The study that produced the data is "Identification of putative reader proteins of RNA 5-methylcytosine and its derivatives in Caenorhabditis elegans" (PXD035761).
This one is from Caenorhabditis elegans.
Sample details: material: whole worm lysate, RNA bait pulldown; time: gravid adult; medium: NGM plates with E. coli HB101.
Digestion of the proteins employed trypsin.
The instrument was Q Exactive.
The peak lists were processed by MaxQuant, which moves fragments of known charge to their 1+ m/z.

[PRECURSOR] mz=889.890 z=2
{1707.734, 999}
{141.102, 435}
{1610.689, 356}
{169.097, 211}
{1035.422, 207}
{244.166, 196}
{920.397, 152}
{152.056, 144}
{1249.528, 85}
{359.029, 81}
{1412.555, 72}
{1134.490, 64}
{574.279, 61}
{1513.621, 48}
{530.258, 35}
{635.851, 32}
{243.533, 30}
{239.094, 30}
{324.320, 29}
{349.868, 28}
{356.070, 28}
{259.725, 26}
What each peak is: 244.166 = y2, 574.279 = y5, 920.397 = y9, 1035.422 = y10, 1134.490 = y11, 1249.528 = y12, 1412.555 = y13, 1513.621 = y14, 1610.689 = y15, 1707.734 = y16, 169.097 = b2, 530.258 = b5, 141.102 = a2
Putative peptide: APPTYDVDSGSDSDQPK
Confidence: very high
Could also be: none close
Modified residues: none; Formula: C74H111N19O32; Bond coverage: 10 of 16; Measured neutral mass: 1777.765 Da; Order not fixed by the main ion series: S9-D12, S13-Q15, P16-K17